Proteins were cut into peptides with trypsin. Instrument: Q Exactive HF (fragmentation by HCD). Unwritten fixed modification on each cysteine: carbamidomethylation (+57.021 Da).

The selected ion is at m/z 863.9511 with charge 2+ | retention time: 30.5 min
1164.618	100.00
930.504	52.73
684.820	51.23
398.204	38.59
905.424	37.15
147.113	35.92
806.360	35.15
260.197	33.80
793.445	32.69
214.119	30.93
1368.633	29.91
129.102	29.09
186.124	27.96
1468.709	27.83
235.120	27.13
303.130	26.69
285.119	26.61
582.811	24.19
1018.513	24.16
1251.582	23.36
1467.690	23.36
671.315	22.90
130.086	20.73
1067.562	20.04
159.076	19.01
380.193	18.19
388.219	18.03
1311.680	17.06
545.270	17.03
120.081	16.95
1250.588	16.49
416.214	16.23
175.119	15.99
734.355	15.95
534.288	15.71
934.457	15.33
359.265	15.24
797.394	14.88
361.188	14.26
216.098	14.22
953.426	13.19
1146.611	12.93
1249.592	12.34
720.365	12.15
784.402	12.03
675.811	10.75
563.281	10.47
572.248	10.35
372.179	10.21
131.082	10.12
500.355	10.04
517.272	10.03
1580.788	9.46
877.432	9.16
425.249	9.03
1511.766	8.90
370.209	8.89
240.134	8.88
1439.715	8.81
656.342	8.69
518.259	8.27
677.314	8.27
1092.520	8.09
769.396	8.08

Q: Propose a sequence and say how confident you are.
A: {"SAGSLFPHHGTFEVIK": "99%"}

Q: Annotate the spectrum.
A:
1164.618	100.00 y10
930.504	52.73 y8
684.820	51.23 b13²⁺
398.204	38.59 b5-H2O
905.424	37.15 ?
147.113	35.92 y1
806.360	35.15 ?
260.197	33.80 y2
793.445	32.69 y7
214.119	30.93 ?
1368.633	29.91 b13
129.102	29.09 y1-H2O
186.124	27.96 ?
1468.709	27.83 ?
235.120	27.13 PH internal
303.130	26.69 b4
285.119	26.61 b4-H2O
582.811	24.19 y10²⁺
1018.513	24.16 ?
1251.582	23.36 ?
1467.690	23.36 b14
671.315	22.90 ?
130.086	20.73 y1-NH3
1067.562	20.04 y9
159.076	19.01 b2
380.193	18.19 ?
388.219	18.03 a5
1311.680	17.06 y11
545.270	17.03 b6-H2O
120.081	16.95 immonium F
1250.588	16.49 ?
416.214	16.23 b5
175.119	15.99 ?
734.355	15.95 b14²⁺
534.288	15.71 y9²⁺
934.457	15.33 b9
359.265	15.24 y3
797.394	14.88 b8
361.188	14.26 ?
216.098	14.22 b3
953.426	13.19 ?
1146.611	12.93 y10-H2O
1249.592	12.34 ?
720.365	12.15 ?
784.402	12.03 ?
675.811	10.75 b13-H2O²⁺
563.281	10.47 b6
572.248	10.35 ?
372.179	10.21 PHH internal
131.082	10.12 a2
500.355	10.04 ?
517.272	10.03 ?
1580.788	9.46 b15
877.432	9.16 ?
425.249	9.03 ?
1511.766	8.90 ?
370.209	8.89 ?
240.134	8.88 ?
1439.715	8.81 a14
656.342	8.69 y11²⁺
518.259	8.27 ?
677.314	8.27 PHHGTF internal
1092.520	8.09 b11
769.396	8.08 a8

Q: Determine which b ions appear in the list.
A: b2, b3, b4, b5, b6, b8, b9, b11, b13, b14 and b15.